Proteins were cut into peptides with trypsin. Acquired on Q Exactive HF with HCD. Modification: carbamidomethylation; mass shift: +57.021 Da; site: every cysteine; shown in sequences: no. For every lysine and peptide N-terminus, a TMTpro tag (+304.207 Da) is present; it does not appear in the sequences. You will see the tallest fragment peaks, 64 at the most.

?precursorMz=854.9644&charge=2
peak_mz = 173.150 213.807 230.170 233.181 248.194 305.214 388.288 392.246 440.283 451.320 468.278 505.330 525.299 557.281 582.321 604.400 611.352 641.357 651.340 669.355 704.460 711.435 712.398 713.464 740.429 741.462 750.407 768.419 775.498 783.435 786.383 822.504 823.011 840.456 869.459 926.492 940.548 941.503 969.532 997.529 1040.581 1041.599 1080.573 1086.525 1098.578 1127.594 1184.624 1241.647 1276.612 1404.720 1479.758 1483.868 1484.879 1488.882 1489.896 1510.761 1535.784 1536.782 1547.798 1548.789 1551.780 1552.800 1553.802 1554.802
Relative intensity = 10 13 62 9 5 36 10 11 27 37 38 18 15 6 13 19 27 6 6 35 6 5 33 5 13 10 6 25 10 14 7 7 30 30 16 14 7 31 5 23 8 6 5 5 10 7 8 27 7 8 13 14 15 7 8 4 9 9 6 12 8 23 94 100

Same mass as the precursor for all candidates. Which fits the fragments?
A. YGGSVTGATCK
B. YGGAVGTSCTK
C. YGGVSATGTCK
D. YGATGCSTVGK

YGGSVTGATCK, labeled A. Count of matched b and y ions: 19 for A, 9 for B, 13 for C and 5 for D.

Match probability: 0.99
Marked peaks: b1 468.278, y1 451.320, intact tag 305.214, b4 669.355, y3 712.398, y6 941.503, y5 840.456, y10 1241.647, y2 611.352, a1 440.283, b5 768.419, b8 997.529, b6 869.459, b2 525.299, b7 926.492, y4 783.435, a5 740.429, b3 582.321, b9 1098.578, y9 1184.624, y7 1040.581, y8 1127.594, a4 641.357, b5-18 750.407, b4-18 651.340, a8 969.532, b9-18 1080.573